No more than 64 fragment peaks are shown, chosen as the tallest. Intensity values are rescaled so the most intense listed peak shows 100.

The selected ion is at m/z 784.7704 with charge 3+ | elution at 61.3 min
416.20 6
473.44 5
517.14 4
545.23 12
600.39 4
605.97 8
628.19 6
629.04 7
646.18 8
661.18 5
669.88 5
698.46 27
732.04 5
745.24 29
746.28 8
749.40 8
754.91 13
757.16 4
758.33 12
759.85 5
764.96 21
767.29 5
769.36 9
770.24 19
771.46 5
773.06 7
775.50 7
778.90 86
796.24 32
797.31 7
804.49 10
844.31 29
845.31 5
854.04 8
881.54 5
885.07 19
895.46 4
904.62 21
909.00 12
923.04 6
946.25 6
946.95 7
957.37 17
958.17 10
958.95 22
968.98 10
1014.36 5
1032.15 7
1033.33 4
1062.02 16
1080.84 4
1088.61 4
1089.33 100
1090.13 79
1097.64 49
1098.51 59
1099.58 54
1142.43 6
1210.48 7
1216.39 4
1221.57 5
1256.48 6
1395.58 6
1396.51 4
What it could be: {"(tmt)-GEETVVIGQGK(tmt)PYVFDR": "firm, 99%"}
Calculated mass: 2351.2891 Da
Mass error: +0.1 ppm
Cleavages seen: 14 of 16
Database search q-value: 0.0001
Identified fragments:
m/z 796.24: y6
m/z 1210.48: y8
m/z 669.88: y9++
m/z 1395.58: y10
m/z 698.46: y10++
m/z 754.91: y11++
m/z 804.49: y12++
m/z 854.04: y13++
m/z 904.62: y14++
m/z 968.98: y15++
m/z 416.20: b2
m/z 545.23: b3
m/z 646.18: b4
m/z 745.24: b5
m/z 844.31: b6
m/z 957.37: b7
m/z 1014.36: b8
m/z 1142.43: b9
m/z 600.39: b10++
m/z 909.00: b13++
m/z 958.95: b14++
m/z 1032.15: b15++
m/z 1089.33: b16++
m/z 628.19: b4-H2O
m/z 517.14: a3
m/z 770.24: b11-H2O++ or b11-NH3++
m/z 746.28: b5 iso1
m/z 797.31: y6 iso1
m/z 845.31: b6 iso1
m/z 958.17: b7 iso1
m/z 1396.51: y10 iso1

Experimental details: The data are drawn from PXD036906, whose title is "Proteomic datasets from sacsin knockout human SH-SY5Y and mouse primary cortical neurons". The analysed material came from Mus musculus. Protease for the digest: trypsin. Dissociation method: CID. Low-resolution MS/MS; allow 0.5 m/z on fragment masses.